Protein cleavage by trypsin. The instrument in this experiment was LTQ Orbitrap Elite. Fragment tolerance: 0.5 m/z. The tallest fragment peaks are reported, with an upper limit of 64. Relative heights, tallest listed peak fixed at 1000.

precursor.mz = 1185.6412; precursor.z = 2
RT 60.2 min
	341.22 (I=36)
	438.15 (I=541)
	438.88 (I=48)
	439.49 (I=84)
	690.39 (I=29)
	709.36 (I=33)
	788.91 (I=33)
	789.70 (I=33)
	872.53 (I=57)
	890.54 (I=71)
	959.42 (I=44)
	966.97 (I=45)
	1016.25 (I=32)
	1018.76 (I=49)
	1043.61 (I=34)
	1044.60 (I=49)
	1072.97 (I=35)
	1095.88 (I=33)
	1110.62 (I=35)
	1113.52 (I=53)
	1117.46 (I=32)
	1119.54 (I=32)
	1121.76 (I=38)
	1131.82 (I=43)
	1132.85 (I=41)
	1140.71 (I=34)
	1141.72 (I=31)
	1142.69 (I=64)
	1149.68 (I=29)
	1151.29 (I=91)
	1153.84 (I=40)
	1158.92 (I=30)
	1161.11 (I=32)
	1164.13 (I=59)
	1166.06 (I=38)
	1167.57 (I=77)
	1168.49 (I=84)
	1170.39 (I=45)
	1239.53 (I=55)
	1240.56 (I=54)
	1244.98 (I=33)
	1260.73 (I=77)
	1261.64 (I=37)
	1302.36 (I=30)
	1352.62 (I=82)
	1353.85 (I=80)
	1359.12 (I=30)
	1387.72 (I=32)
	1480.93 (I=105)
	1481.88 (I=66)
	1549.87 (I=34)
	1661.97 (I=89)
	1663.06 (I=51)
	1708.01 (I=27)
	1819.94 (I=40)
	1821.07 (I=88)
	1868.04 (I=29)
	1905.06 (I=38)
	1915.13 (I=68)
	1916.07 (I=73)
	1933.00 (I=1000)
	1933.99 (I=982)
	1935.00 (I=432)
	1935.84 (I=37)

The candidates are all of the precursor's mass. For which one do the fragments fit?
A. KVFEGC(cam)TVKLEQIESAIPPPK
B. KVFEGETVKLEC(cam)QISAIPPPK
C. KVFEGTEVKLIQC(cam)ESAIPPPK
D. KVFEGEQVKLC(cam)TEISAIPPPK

Best fit: B

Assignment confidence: high, 99%
Marked peaks: 341.22 = y3 +PPK; 438.15 = y4 +P; 709.36 = y7 +SAI; 1110.62 = y10 +C(cam)QI; 1239.53 = y11 +E; 1352.62 = y12 +L; 1480.93 = y13 +K; 1121.76 = y20++; 690.39 = b6; 890.54 = b8 +TV; 1018.76 = b9 +K; 1131.82 = b10 +L; 1260.73 = b11 +E; 1661.97 = b14 +C(cam)QI; 1819.94 = b16 +SA; 1933.00 = b17 +I; 872.53 = b8-H2O; 1113.52 = b10-H2O; 1915.13 = b17-H2O; 1905.06 = a17; 1240.56 = y11 isotope; 1261.64 = b11 isotope; 1481.88 = y13 isotope; 1933.99 = b17 isotope